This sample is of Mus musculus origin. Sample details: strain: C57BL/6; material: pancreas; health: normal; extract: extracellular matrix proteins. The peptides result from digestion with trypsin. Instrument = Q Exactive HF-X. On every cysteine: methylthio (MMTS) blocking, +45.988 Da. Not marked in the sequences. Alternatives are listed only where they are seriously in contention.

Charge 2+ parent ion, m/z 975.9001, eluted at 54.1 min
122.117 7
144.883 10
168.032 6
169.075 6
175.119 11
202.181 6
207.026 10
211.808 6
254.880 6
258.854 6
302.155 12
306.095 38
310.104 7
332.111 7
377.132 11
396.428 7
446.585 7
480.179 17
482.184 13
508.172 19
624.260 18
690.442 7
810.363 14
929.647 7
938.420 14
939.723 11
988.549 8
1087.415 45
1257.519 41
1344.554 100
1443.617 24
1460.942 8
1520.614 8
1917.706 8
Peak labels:
175.119	y1 +R
482.184	y4 +SCA
624.260	y6 +AA
810.363	y8 +SV
938.420	y9 +Q
1087.415	y10 +C
1257.519	y12 +GL
1344.554	y13 +S
1443.617	y14 +V
207.026	b2 +CG
306.095	b3 +V
508.172	b5 +MA
480.179	a5
302.155	internal-VMA
Candidate sequences:
1. CGVMAVSGLCQSVAASCAR | 0.98
PTMs: only the fixed ones
Monoisotopic mass: 1949.7782 Da
Error: +3.8 ppm
Explained intensity: 71%
Bond coverage: 11 of 18
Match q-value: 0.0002
Measured neutral mass: 1949.786 Da
Order not fixed by the main ion series: C1-G2, M4-A5, G8-L9, S12-V13, S16-A18